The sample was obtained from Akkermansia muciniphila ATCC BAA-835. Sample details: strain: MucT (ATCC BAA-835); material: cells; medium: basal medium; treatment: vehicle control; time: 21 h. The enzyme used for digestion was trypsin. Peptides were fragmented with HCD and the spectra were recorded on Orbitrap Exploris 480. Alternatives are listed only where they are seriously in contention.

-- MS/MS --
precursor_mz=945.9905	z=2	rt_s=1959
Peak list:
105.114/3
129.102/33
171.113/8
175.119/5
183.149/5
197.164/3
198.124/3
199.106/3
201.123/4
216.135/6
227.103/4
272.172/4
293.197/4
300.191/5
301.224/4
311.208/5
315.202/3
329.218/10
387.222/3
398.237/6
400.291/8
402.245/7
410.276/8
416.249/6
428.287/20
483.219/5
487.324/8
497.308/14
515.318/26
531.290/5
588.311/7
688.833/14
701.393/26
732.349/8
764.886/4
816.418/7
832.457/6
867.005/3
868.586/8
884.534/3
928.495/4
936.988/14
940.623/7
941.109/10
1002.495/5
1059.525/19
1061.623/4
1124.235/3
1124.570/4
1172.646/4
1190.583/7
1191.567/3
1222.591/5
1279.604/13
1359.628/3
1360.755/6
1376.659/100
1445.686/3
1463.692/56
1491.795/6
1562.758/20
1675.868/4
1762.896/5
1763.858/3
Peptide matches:
- KSIVSPGYGWDLGELNR	99%
Modified residues: none
Precursor error: +1.5 ppm
Explained intensity: 75%
Bond coverage: 14 of 16
Protein match: Sulfatase (Amuc_1074, B2UR15)
Neutral mass: 1889.966 Da
Residues the ladder does not order: K1-S2, L15-N16
What each peak is: int LG at 171.113, y1 at 175.119, b2-H2O at 198.124, b2-NH3 at 199.106, int SI at 201.123, b2 at 216.135, int SIV at 300.191, a3 at 301.224, b3-H2O at 311.208, b3 at 329.218, int SIVS at 387.222, a4 at 400.291, y3 at 402.245, b4-H2O at 410.276, b4 at 428.287, a5 at 487.324, b5-H2O at 497.308, b5 at 515.318, y4 at 531.290, y5 at 588.311, y12++ at 688.833, y6 at 701.393, y13++ at 732.349, y7 at 816.418, b8 at 832.457, precursor-H2O++ at 936.988, y8 at 1002.495, y9 at 1059.525, b11 at 1190.583, y10 at 1222.591, y11 at 1279.604, y12-NH3 at 1359.628, y12 at 1376.659, y13-H2O at 1445.686, y13 at 1463.692, y14 at 1562.758